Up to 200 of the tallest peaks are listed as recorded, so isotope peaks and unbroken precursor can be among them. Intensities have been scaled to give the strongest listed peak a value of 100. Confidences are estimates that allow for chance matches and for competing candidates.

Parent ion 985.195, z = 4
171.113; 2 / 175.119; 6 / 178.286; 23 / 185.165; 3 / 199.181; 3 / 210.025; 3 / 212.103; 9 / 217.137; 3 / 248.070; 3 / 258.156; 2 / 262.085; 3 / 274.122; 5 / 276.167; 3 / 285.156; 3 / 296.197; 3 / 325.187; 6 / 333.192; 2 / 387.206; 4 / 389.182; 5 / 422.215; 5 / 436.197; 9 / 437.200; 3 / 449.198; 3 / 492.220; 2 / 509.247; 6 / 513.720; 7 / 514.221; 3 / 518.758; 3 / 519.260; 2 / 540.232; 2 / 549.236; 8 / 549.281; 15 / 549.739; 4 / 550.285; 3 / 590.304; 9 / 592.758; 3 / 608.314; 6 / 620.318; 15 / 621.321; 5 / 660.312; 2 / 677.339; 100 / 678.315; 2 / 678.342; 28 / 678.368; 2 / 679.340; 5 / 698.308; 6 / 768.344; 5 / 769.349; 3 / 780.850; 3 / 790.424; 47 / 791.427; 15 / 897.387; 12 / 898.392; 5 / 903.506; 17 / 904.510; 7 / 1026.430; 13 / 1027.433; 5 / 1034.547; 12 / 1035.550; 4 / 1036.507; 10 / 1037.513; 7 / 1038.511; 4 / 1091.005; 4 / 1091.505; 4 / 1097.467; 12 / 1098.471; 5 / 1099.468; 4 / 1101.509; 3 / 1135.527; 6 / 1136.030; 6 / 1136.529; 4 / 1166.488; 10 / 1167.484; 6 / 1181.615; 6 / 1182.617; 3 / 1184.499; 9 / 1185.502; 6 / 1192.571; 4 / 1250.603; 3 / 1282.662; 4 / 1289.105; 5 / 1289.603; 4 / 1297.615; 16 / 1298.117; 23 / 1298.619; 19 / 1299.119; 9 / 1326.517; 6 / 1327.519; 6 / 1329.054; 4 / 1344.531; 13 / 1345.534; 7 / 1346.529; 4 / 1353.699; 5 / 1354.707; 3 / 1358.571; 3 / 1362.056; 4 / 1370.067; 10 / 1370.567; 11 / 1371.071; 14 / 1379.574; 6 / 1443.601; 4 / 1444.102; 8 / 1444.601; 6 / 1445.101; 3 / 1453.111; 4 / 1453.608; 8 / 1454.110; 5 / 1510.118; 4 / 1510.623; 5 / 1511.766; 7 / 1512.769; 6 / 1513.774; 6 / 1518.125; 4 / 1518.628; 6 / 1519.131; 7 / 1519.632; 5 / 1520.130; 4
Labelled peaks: 175.119: y1 +R | 276.167: y2 +T | 436.197: y3 +C(+57.02) | 549.281: y4 +I | 620.318: y5 +A | 677.339: y6 +G | 790.424: y7 +L | 903.506: y8 +I | 1034.547: y9 +M | 1181.615: y10 +F | 1282.662: y11 +T | 1353.699: y12 +A | 1511.766: y14 +GT | 1135.527: y20++ | 1297.615: y23++ +PNL | 285.156: b3 +NGL | 422.215: b4 +H | 509.247: b5 +S | 608.314: b6 +V | 768.344: b7 +C(+57.02) | 897.387: b8 +E | 449.198: b8++ | 1026.430: b9 +E | 513.720: b9++ | 1097.467: b10 +A | 549.236: b10++ | 1184.499: b11 +S | 592.758: b11++ | 1344.531: b12 +C(+57.02) | 1518.125: b27++ | 258.156: y2-H2O | 660.312: y6-NH3 | 387.206: y7-NH3++ | 1091.005: y19-H2O++ | 1289.105: y23-NH3++ | 492.220: b5-NH3 | 590.304: b6-H2O | 540.232: b10-H2O++ | 1166.488: b11-H2O | 1326.517: b12-H2O | 1370.067: b25-H2O++ | 1443.601: b26-H2O++ | 1444.102: b26-NH3++ | 171.113: internal GL | 212.103: internal PN | 248.070: internal SC(+57.02) | 262.085: internal C(+57.02)T | 274.122: internal IC(+57.02) | 325.187: internal PNL | 437.200: y3 13C | 514.221: b9++ 13C | 549.739: b10++ 13C | 550.285: y4 13C | 621.321: y5 13C | 678.342: y6 13C | 679.340: y6 13C2 | 769.349: b7 13C | 791.427: y7 13C | 898.392: b8 13C | 904.510: y8 13C | 1027.433: b9 13C | 1035.550: y9 13C | 1091.505: y19-H2O++ 13C | 1098.471: b10 13C | 1099.468: b10 13C2 | 1136.030: y20++ 13C | 1136.529: y20++ 13C2 | 1167.484: b11-H2O 13C | 1182.617: y10 13C | 1185.502: b11 13C | 1289.603: y23-NH3++ 13C | 1298.117: y23++ 13C | 1298.619: y23++ 13C2 | 1299.119: y23++ 13C3 | 1327.519: b12-H2O 13C | 1345.534: b12 13C | 1346.529: b12 13C2 | 1354.707: y12 13C | 1370.567: b25-H2O++ 13C | 1371.071: b25-H2O++ 13C2 | 1444.601: b26-NH3++ 13C | 1445.101: b26-NH3++ 13C2 | 1512.769: y14 13C | 1513.774: y14 13C2 | 1518.628: b27++ 13C | 1519.131: b27++ 13C2 | 1519.632: b27++ 13C3
Best match: NGLHSVC(+57.02)EEASC(+57.02)PNLAEC(+57.02)FNHGTATFMILGAIC(+57.02)TR - 99%
Elemental formula: C164H257N49O54S5
Matched intensity: 84%
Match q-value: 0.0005
Protein: Lipoyl synthase (lipA, P60718)
Organism: Escherichia coli
Observed mass: 3936.751 Da

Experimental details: The material is from Escherichia coli. Anti-FLAG pulldown with TEV elution; sulfo-SDA crosslinking (50-1000 µM) with UV stimulation at 365 nm; LysC/trypsin digestion; Superdex peptide SEC fractionation; nanoLC on 50 cm EASY-Spray C18; Orbitrap Fusion Lumos DDA with HCD; xiSEARCH. Experimental condition: run type: fraction series; strain: K12; material: affinity pull-down eluate from cell lysate; genotype: SPA-tagged yacL; treatment: anti-FLAG pull-down, bait YacL; extract: sulfo-SDA crosslinked tryptic peptides, peptide size exclusion fraction; fraction: SEC fraction 06. The sample was digested using trypsin. Measured on Orbitrap Fusion Lumos.